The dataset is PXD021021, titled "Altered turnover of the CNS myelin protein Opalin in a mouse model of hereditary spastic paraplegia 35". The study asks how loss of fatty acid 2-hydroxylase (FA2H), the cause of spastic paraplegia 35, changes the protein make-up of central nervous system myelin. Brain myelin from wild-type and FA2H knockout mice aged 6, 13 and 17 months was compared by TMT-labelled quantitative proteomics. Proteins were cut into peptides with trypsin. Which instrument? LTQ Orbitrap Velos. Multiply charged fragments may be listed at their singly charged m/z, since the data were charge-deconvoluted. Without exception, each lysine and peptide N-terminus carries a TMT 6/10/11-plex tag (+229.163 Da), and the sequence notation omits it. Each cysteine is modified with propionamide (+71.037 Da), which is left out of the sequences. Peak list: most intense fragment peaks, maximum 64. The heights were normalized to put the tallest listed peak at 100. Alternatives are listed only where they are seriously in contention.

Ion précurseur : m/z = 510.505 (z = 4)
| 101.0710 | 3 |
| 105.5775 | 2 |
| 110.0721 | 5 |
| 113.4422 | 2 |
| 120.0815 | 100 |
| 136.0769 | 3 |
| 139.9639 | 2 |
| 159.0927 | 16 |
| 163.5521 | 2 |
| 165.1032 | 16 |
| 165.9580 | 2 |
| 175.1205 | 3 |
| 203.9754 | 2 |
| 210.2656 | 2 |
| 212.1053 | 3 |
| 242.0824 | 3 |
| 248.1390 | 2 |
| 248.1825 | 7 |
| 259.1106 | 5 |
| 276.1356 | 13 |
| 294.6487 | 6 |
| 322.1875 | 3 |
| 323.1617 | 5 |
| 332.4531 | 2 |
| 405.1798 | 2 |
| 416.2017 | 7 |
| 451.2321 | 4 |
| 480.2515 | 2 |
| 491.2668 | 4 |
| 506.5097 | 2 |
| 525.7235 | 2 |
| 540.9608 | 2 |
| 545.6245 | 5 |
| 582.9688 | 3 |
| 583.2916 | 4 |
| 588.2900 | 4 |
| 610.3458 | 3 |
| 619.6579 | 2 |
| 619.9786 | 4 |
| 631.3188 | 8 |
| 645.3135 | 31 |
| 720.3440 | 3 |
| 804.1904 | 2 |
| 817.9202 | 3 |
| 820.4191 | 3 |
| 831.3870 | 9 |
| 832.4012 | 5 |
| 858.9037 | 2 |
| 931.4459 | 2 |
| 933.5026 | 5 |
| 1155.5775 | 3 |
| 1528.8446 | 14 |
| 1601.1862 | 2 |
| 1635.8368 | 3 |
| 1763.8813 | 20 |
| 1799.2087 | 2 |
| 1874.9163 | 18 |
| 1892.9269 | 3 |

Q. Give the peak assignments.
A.
- y1, 175.1205
- y2, 322.1875
- y3, 451.2321
- y4, 588.2900
- y4^2, 294.6487
- y5, 645.3135
- y5^2, 323.1617
- y6, 831.3870
- y6^2, 416.2017
- y9, 1155.5775
- int(PN), 212.1053
- imm Q, 101.0710
- imm H, 110.0721
- imm F, 120.0815
- imm Y, 136.0769
- imm W, 159.0927

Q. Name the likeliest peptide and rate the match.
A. FQEYSPNLWGHEFR
Posterior probability: 99%
Alternatives: nothing close

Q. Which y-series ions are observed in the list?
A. y1, y2, y3, y4, y5, y6 and y9.